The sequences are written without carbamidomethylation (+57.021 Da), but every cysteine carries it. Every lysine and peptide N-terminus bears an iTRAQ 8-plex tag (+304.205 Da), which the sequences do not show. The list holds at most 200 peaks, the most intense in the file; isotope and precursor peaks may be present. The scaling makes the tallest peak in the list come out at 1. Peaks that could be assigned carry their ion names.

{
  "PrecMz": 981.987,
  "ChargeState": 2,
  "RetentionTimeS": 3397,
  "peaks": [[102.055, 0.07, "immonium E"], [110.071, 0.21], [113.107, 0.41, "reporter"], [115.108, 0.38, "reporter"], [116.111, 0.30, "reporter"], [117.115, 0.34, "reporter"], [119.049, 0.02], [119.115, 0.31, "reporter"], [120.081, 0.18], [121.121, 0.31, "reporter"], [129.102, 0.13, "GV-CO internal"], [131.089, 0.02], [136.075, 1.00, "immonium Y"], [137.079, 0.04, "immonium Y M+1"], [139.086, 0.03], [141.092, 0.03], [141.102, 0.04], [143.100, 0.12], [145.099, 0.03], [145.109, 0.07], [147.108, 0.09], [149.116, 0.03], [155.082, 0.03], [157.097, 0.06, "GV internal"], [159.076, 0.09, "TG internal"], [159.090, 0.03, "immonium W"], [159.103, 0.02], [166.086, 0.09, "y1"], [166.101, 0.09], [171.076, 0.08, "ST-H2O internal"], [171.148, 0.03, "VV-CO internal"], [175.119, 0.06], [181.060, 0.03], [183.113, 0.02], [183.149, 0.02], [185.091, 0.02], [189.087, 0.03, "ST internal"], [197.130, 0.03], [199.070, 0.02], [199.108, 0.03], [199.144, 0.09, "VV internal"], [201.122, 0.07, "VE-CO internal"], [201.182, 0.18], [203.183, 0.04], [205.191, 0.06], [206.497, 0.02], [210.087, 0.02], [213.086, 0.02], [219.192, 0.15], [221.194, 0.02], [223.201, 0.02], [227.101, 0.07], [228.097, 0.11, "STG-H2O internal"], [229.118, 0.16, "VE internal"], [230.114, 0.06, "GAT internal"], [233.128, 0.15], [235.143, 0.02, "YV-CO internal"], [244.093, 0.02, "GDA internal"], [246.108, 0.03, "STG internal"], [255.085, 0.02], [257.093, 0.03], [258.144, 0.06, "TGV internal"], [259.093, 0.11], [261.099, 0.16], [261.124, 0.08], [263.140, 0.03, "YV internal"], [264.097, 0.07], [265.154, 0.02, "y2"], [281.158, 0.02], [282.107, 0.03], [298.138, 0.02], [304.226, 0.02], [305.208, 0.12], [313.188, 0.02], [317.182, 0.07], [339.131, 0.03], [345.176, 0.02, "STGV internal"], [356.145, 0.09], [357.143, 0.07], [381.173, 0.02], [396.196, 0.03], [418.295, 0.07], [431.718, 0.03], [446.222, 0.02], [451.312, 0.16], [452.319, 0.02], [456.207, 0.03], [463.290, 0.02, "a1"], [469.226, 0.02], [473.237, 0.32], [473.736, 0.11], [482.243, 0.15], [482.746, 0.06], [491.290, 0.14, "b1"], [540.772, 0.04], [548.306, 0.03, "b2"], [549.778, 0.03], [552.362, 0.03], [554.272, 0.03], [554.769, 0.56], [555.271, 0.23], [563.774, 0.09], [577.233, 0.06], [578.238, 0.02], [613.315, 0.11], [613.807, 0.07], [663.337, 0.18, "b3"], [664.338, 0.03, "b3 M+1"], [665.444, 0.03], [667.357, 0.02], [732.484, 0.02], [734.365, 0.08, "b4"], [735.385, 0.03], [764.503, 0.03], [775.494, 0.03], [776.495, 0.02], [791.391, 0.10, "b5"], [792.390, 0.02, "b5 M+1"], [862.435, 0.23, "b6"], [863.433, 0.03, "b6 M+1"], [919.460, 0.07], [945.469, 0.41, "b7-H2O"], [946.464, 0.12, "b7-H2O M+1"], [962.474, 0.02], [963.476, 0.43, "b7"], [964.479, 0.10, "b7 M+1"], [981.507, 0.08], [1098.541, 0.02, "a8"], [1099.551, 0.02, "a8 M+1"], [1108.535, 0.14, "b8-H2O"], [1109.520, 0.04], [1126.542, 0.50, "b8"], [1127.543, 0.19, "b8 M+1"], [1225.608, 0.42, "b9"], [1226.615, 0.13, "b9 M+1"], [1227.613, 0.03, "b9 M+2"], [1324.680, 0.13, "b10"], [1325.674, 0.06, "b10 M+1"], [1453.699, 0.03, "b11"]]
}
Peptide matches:
#1 WGDAGATYVVESTGVF 99%
Modifications: only the fixed ones
Theoretical neutral mass: 1961.9678 Da
Explained intensity: 59%
Bonds covered: 13 of 15
Neutral mass: 1961.959 Da

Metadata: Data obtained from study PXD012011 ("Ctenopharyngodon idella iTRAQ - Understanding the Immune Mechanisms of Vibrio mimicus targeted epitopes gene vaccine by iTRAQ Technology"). The sample comes from Ctenopharyngodon idella. Proteolytic enzyme: trypsin. Instrument for these spectra: Q Exactive.